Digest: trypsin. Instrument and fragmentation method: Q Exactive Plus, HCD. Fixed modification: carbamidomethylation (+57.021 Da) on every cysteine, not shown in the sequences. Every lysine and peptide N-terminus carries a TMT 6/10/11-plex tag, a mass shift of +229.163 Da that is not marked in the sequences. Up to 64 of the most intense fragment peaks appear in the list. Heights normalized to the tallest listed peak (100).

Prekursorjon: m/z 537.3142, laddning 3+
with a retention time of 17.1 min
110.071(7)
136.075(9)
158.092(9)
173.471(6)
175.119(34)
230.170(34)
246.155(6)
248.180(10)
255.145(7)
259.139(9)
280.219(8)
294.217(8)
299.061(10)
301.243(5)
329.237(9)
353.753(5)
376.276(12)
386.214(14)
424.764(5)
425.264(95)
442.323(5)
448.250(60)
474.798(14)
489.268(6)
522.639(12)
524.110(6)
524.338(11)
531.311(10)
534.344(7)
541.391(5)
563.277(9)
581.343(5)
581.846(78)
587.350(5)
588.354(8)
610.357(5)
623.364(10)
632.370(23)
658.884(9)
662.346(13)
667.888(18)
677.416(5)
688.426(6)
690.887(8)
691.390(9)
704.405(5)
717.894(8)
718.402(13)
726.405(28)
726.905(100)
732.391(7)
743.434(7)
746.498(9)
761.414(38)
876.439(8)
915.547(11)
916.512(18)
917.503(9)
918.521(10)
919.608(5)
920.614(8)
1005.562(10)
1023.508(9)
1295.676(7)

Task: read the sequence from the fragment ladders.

For precursor m/z 537.3142 and charge 3+: neutral mass 1608.921 Da.

Here is the y series, read from the C-terminus and starting from water plus a proton (19.018):
y1 175.119: +156.101 = R
y 448.250: +273.131 = a gap consistent with C(+57.02) + L/I, or S + W
y 563.277: +115.027 = D
y 662.346: +99.069 = V
y 761.414: +99.068 = V
y 876.439: +115.025 = D
y 1023.508: +147.069 = F
From the last y ion up to MH+: 586.42 = K(+229.16) with the terminal +229.16

Sequence with mass gaps: KFDVVD<273.131>R.

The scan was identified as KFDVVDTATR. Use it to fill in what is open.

TAT weighs 273.132, for the gap of 273.131.
Total: 1608.924 Da calculated, 1608.921 Da from the precursor.

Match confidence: 99%
Fragment ions: 158.092 y1-17; 175.119 y1; 230.170 intact tag; 259.139 y2-17; 294.217 b1^2; 425.264 b3^2; 448.250 y4; 474.798 b4^2; 524.338 b5^2; 531.311 parent-18^3; 563.277 y5; 581.846 b6^2; 623.364 b7-18^2; 632.370 b7^2; 658.884 b8-18^2; 662.346 y6; 667.888 b8^2; 761.414 y7; 876.439 y8; 1023.508 y9